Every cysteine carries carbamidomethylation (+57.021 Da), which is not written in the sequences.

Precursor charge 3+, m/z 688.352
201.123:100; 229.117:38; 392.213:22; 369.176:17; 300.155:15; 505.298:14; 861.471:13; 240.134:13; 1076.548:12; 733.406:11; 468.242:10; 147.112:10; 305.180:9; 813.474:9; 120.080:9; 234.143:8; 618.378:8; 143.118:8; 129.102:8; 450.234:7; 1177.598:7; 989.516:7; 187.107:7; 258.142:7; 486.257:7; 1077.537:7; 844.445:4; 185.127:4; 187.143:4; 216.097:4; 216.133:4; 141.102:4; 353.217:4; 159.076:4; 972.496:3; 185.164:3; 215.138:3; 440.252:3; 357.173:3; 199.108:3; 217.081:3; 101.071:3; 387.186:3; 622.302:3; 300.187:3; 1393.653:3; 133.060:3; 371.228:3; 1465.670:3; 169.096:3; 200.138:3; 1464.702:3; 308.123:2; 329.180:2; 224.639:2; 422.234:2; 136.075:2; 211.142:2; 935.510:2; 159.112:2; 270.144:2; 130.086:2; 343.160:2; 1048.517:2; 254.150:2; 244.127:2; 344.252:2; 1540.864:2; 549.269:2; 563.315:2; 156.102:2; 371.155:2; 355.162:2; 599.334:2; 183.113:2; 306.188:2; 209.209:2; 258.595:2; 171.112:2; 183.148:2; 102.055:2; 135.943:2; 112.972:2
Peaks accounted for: 101.071 is Q immonium, 129.102 is y1-H2O, 130.086 is y1-NH3, 147.112 is y1, 159.076 is int(AS), 159.112 is int(SV-CO), 169.096 is int(SV-H2O), 185.127 is int(IA), 187.107 is int(SV), 201.123 is a2, 216.097 is int(SQ), 216.133 is y2-H2O, 217.081 is int(DT), 229.117 is b2, 234.143 is y2, 240.134 is int(ASV-H2O), 258.142 is int(ASV), 300.155 is b3, 305.180 is y3, 357.173 is int(QDI), 369.176 is b4-H2O, 371.228 is int(IASV), 387.186 is b4, 392.213 is y4, 422.234 is y8-H2O++, 468.242 is b5-H2O, 486.257 is b5, 505.298 is y5, 599.334 is b6, 618.378 is y6, 733.406 is y7, 844.445 is y8-NH3, 861.471 is y8, 972.496 is y9-NH3, 989.516 is y9, 1076.548 is y10, 1177.598 is y11, 1393.653 is y13, 1464.702 is y14
Suggested sequence: DIASVLADTTSQQDILSASK
ID confidence: 0.99
Next best: none close
Mods: none
Molecular formula: C86H147N23O35
Monoisotopic mass: 2062.0430 Da
Bonds covered: 17 of 19
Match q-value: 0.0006
Order not shown by the fragments: D1-I2, D8-T9

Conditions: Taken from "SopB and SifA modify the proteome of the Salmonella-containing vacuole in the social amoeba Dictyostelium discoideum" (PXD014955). The study covers Dictyostelium discoideum and Salmonella enterica subsp. enterica serovar Typhimurium str. 14028S. Recorded for this sample: fraction: gel slice 2. Digestion enzyme: trypsin. MS/MS on Q Exactive, fragmentation by HCD.